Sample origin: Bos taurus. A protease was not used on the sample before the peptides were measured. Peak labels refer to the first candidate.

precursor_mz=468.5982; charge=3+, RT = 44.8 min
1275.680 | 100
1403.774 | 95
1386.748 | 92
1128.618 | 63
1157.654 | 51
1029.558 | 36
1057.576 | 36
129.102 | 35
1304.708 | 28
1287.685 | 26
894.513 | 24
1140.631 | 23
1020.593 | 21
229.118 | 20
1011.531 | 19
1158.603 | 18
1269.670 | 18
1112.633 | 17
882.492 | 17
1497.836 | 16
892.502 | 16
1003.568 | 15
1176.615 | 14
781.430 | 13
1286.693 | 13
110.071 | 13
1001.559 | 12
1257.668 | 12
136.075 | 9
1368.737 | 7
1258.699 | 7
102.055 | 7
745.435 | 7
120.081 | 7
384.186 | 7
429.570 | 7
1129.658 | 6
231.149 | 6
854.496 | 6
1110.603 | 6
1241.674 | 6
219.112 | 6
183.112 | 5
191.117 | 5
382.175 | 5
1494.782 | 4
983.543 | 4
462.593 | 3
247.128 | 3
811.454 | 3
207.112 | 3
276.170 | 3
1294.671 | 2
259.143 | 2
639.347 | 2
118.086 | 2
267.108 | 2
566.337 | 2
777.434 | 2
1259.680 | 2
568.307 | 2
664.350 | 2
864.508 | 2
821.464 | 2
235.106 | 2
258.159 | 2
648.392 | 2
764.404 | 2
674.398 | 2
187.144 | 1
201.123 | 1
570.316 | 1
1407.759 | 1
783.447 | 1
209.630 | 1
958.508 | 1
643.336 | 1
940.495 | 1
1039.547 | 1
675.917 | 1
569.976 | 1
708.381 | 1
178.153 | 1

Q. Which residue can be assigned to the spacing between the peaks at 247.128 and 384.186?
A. Taking the difference yields 137.058, in agreement with histidine (H), residue mass 137.059.

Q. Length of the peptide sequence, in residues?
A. Residue count: 12.

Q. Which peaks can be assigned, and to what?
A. imm. E at 102.06 | imm. H at 110.07 | y1+ at 118.09 | imm. F at 120.08 | imm. Y at 136.08 | int(AY-CO) at 207.11 | y4-H2O++ at 219.11 | y2-H2O+ at 229.12 | int(AY) at 235.11 | y2+ at 247.13 | b2-H2O+ at 258.16 | b2-NH3+ at 259.14 | int(HE) at 267.11 | b2+ at 276.17 | int(FAY) at 382.18 | y3+ at 384.19 | precursor-H2O+++ at 462.59 | y5+ at 568.31 | y7-NH3+ at 764.40 | y7+ at 781.43 | y8+ at 894.51 | b9-NH3+ at 1003.57 | b9+ at 1020.59 | y9+ at 1057.58 | y10-H2O+ at 1110.60 | y10+ at 1128.62 | a10+ at 1129.66 | b10-NH3+ at 1140.63 | b10+ at 1157.65 | y11-H2O+ at 1257.67 | a11+ at 1258.70 | b11-NH3+ at 1269.67 | y11+ at 1275.68 | b11+ at 1286.69 | precursor+ at 1403.77

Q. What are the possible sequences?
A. KFAYLGRLAHEV, probability 0.99

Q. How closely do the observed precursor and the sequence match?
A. theoretical_mz=468.5980; error=+0.5 ppm.